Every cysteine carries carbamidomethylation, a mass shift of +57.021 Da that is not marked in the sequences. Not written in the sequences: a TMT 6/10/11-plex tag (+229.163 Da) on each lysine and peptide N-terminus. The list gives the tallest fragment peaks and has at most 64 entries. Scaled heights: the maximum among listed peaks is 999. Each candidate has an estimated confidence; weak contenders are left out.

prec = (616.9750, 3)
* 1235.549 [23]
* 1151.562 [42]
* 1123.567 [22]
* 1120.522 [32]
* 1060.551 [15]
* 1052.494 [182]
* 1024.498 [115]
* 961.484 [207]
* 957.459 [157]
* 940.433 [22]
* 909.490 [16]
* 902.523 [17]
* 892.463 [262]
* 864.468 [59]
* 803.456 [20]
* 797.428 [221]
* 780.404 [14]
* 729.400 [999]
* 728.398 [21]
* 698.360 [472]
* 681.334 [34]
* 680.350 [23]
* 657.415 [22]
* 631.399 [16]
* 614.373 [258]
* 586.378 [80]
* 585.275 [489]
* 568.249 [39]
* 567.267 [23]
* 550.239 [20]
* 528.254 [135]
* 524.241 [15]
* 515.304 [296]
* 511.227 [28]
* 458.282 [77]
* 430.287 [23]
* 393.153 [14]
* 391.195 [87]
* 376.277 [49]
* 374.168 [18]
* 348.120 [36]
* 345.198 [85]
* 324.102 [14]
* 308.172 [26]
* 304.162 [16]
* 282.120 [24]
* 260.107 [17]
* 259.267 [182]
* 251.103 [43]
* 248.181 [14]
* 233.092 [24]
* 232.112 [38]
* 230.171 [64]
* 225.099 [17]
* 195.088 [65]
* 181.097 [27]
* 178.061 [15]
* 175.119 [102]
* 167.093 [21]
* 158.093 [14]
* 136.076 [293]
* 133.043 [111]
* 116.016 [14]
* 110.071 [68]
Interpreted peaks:
y1: 175.119
y2: 304.162
y3: 391.195
y4: 528.254
y5: 585.275
y6: 698.360
y7: 797.428
y8: 957.459
y9: 1120.522
y10: 1235.549
b1: 345.198
b2: 458.282
b3: 515.304
b4: 614.373
b5: 729.400
b6: 892.463
b7: 1052.494
b8: 1151.562
y1-NH3: 158.093
y3-NH3: 374.168
y4-NH3: 511.227
y5-H2O: 567.267
y5-NH3: 568.249
y6-H2O: 680.350
y6-NH3: 681.334
y7-NH3: 780.404
y8-NH3: 940.433
a2: 430.287
a4: 586.378
a6: 864.468
a7: 1024.498
a8: 1123.567
int GH-CO: 167.093
int GH: 195.088
int HS: 225.099
int CV-CO: 232.112
int CV: 260.107
int GHS: 282.120
int IGH: 308.172
int YC: 324.102
imm(H): 110.071
imm(C(cam)): 133.043
imm(Y): 136.076
intact tag: 230.171
Call: DLGVDYCVIGHSER, 99%
Mods: only the fixed ones
Molecular formula: C76[13C]4H126N21[15N]O26S
Monoisotopic mass: 1847.9039 Da
Precursor error: -0.4 ppm
Protein match: Triosephosphate isomerase (tpiA, P27876)
Species: Bacillus subtilis
Measured neutral mass: 1847.903 Da
Stretches of unproven order: none

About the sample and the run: Derived from Bacillus subtilis PY79. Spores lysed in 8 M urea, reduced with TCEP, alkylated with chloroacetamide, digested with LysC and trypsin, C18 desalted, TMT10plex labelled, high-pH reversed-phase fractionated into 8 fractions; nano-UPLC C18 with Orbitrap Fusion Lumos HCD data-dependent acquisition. Sample conditions: strain: PY79; material: mature spores; extract: high pH reversed-phase peptide fraction; fraction: 2. The proteins had been digested by trypsin.